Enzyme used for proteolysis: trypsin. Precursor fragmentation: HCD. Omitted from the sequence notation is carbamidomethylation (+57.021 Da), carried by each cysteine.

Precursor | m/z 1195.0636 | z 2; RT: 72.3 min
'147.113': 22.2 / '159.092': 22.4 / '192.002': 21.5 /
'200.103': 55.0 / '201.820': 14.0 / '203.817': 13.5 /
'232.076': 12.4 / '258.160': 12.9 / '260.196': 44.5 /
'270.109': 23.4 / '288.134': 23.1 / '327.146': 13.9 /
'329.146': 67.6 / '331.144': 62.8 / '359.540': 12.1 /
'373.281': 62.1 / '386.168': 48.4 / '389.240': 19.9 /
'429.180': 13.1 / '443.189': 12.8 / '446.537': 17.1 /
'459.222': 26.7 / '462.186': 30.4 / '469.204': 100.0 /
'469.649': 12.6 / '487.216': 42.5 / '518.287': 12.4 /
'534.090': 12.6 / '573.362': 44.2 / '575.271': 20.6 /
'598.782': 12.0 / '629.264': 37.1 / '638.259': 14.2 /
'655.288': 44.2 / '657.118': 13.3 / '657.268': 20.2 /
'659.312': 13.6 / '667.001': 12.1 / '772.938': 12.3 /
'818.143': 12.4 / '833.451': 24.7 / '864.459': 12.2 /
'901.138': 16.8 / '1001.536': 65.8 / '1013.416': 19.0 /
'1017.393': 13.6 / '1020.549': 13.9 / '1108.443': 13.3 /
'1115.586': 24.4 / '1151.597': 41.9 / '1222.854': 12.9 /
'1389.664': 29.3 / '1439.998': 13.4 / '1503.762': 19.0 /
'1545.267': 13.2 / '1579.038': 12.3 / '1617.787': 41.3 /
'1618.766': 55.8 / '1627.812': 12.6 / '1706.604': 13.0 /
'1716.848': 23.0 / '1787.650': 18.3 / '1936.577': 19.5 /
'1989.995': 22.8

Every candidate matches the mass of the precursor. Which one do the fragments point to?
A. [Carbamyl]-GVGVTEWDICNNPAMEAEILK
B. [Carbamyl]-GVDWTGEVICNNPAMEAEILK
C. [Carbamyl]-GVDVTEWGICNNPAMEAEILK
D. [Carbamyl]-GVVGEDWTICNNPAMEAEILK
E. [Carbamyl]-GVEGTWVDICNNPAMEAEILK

Candidate E. The counts of b and y ions that match are 10 for A, 9 for B, 9 for C, 9 for D and 13 for E.

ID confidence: very strong
Fragment matches:
147.113,y1
159.092,Imm-W
200.103,b2
260.196,y2
288.134,int. TW
329.146,b3
373.281,y3
386.168,b4
429.180,int. PAME
459.222,a5
469.204,b5-H2O
487.216,b5
573.362,y5
629.264,int. PAMEAE
655.288,b6-H2O
833.451,y7
1001.536,y9
1115.586,y10
1389.664,y12
1716.848,y15